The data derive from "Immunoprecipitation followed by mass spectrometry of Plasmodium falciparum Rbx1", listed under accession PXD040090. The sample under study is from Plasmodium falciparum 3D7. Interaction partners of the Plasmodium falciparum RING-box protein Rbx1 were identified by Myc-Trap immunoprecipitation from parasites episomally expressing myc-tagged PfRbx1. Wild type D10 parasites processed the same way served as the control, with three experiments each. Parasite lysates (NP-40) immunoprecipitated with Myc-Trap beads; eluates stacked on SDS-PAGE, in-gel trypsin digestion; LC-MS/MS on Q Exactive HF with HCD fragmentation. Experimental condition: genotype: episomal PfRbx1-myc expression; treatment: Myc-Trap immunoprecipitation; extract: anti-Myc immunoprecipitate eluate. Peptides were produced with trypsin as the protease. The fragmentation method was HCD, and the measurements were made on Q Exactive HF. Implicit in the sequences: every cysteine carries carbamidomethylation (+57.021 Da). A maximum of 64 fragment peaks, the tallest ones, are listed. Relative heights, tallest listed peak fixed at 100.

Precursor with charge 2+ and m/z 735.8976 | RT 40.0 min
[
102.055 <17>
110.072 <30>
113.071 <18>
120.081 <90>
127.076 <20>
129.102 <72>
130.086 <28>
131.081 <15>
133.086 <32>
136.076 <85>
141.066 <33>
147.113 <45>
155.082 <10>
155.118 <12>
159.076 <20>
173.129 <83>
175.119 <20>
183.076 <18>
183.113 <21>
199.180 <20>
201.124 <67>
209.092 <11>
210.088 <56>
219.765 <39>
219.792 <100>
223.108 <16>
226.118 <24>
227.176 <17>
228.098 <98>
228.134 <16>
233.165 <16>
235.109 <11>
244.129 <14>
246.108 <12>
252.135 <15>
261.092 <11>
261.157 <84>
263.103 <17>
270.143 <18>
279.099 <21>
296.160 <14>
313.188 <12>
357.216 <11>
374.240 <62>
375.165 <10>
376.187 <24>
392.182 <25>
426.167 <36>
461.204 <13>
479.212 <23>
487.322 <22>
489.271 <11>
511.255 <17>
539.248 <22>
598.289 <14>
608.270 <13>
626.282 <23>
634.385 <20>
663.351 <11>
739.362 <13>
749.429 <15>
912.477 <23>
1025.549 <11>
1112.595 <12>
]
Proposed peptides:
1. GTSLSLYDFILNK: secure
Modifications: none | Molecular formula: C68H107N15O21 | Monoisotopic mass: 1469.7766 Da | Precursor mass error: +2.8 ppm | Explained intensity: 51% | Backbone bonds with an ion: 11 of 12 | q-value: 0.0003 | Taxon: Plasmodium falciparum | Neutral mass: 1469.781 Da | Order not shown by the fragments: G1-T2
Explained peaks: 120.081 is imm. F, 129.102 is y1-H2O+, 130.086 is y1-NH3+, 131.081 is a2+, 136.076 is imm. Y, 141.066 is b2-H2O+, 147.113 is y1+, 159.076 is b2+, 228.098 is b3-H2O+, 244.129 is y2-NH3+, 246.108 is b3+, 261.157 is y2+, 357.216 is y3-NH3+, 374.240 is y3+, 376.187 is internal DFI, 392.182 is internal LYD, 426.167 is internal YDF, 479.212 is internal SLYD, 487.322 is y4+, 489.271 is internal DFIL, 539.248 is internal LYDF, 634.385 is y5+, 749.429 is y6+, 912.477 is y7+, 1025.549 is y8+, 1112.595 is y9+